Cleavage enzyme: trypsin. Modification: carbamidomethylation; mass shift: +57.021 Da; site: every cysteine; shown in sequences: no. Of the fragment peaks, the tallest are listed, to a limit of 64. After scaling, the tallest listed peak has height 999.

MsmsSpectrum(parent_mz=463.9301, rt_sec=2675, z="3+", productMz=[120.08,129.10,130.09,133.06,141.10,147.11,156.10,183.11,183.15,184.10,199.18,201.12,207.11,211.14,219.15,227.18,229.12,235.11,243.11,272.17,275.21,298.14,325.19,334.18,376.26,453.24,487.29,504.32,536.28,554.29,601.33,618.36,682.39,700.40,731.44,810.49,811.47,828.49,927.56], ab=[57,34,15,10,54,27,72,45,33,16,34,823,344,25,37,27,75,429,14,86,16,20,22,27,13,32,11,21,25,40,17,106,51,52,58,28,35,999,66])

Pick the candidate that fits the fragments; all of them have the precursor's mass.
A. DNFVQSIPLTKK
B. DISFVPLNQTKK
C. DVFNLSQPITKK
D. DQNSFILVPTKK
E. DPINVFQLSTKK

B; DISFVPLNQTKK. Matched b and y ion counts: 3 for A, 9 for B, 3 for C, 3 for D and 3 for E.

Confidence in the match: 99%
Explained peaks:
120.08	imm(F)
129.10	y1-H2O
130.09	y1-NH3
147.11	y1
183.15	internal PL-CO
201.12	a2
207.11	internal SF-CO
211.14	internal PL
229.12	b2
235.11	internal SF
243.11	internal NQ
275.21	y2
298.14	b3-H2O
325.19	internal PLN
334.18	internal SFV
376.26	y3
487.29	y4-NH3
504.32	y4
554.29	internal PLNQT
601.33	y5-NH3
618.36	y5
682.39	internal PLNQTK
731.44	y6
810.49	y7-H2O
811.47	y7-NH3
828.49	y7
927.56	y8